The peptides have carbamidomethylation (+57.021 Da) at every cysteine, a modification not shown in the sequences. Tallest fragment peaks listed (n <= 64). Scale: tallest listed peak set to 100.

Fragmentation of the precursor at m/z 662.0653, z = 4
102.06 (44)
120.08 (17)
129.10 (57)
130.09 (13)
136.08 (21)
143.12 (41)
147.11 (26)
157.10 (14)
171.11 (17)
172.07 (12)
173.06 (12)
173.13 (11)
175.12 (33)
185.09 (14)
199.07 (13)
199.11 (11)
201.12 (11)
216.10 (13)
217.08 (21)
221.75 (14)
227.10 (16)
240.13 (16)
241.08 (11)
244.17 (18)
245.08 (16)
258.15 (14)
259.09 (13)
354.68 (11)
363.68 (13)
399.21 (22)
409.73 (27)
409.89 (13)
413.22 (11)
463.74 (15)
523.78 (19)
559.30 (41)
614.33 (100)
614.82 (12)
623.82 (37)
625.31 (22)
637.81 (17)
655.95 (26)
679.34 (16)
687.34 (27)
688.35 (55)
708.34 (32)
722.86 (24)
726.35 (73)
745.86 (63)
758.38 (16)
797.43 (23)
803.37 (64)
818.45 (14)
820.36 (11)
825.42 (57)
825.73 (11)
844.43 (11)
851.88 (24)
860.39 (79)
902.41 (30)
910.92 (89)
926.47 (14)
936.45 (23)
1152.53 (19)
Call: GNARPETVTNDDEEALDEETKRR [almost certain, 99%]
Mods: none; Elemental formula: C105H173N35O45; Monoisotopic mass: 2644.2325 Da; Share of listed intensity explained: 64%; Backbone bonds with an ion: 14 of 22; Measured neutral mass: 2644.232 Da; Order taken from the database: G1-N2, A3-R4, P5-E6, L16-D17, E18-R22
Ion assignments:
102.06 (44) imm. E
120.08 (17) unassigned
129.10 (57) unassigned
130.09 (13) unassigned
136.08 (21) unassigned
143.12 (41) unassigned
147.11 (26) unassigned
157.10 (14) unassigned
171.11 (17) unassigned
172.07 (12) b2
173.06 (12) unassigned
173.13 (11) internal TV-CO
175.12 (33) y1
185.09 (14) unassigned
199.07 (13) unassigned
199.11 (11) internal PE-CO
201.12 (11) internal TV
216.10 (13) internal TN
217.08 (21) internal DE-CO
221.75 (14) unassigned
227.10 (16) internal PE
240.13 (16) unassigned
241.08 (11) internal EE-H2O
244.17 (18) unassigned
245.08 (16) internal DE
258.15 (14) unassigned
259.09 (13) internal EE
354.68 (11) b7-H2O^2
363.68 (13) b7^2
399.21 (22) b4
409.73 (27) y6^2
409.89 (13) unassigned
413.22 (11) b8^2
463.74 (15) b9^2
523.78 (19) y8^2
559.30 (41) y9^2
614.33 (100) unassigned
614.82 (12) y10-H2O^2
623.82 (37) y10^2
625.31 (22) b6
637.81 (17) unassigned
655.95 (26) unassigned
679.34 (16) y11-H2O^2
687.34 (27) unassigned
688.35 (55) y11^2
708.34 (32) b7-H2O
722.86 (24) unassigned
726.35 (73) b7
745.86 (63) y12^2
758.38 (16) unassigned
797.43 (23) a8
803.37 (64) y13^2
818.45 (14) y6
820.36 (11) unassigned
825.42 (57) b8
825.73 (11) unassigned
844.43 (11) unassigned
851.88 (24) y14-NH3^2
860.39 (79) y14^2
902.41 (30) y15-NH3^2
910.92 (89) y15^2
926.47 (14) b9
936.45 (23) unassigned
1152.53 (19) unassigned

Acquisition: The analysed material came from Homo sapiens. Fragmentation was carried out by HCD.